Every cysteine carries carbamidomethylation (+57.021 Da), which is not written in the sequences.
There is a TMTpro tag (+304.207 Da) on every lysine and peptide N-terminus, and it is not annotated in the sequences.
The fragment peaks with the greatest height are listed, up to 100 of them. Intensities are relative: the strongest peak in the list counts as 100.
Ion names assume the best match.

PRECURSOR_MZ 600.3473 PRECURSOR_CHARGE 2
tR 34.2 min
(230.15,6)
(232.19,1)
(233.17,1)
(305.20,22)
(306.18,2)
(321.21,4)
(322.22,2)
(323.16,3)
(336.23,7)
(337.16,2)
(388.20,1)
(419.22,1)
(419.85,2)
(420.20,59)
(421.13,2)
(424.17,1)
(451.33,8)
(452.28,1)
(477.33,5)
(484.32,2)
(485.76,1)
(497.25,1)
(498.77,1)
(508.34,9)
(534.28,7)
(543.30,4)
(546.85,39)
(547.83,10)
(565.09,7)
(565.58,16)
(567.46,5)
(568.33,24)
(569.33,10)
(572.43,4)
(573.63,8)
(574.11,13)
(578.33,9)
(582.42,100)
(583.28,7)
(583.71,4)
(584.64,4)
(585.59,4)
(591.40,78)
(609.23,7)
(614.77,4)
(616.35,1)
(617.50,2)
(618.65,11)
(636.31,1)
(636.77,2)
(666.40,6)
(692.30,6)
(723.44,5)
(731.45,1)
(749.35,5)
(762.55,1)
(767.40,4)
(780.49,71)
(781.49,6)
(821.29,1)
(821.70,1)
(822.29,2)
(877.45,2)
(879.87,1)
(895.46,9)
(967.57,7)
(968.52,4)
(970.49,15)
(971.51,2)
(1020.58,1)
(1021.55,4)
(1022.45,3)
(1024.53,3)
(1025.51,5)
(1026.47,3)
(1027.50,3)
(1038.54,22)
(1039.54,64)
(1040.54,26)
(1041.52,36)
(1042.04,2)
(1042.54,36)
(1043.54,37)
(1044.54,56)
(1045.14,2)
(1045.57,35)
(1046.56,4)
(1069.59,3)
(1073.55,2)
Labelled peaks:
b1	420.20
b1 iso1	421.13
y1	451.33
y1 iso1	452.28
b2	477.33
y2	508.34
b3	534.28
y4	666.40
b5	692.30
y5	723.44
b6	749.35
y6	780.49
y6 iso1	781.49
Assignment: DGGGTGK (prob. 99%)
Formula: C38[13C]14H88N10[15N]4O17
Theoretical neutral mass: 1198.6803 Da
Error: -0.2 ppm
Share of listed intensity explained: 19%
Bond coverage: 5 of 6
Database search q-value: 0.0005
Organism: Streptomyces formicae
Neutral mass: 1198.680 Da

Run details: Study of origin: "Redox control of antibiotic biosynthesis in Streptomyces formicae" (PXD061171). The biological source of the sample is Streptomyces formicae. Protein cleavage by trypsin. Instrument and fragmentation method: Orbitrap Eclipse, CID. Fragment tolerance: 0.5 m/z.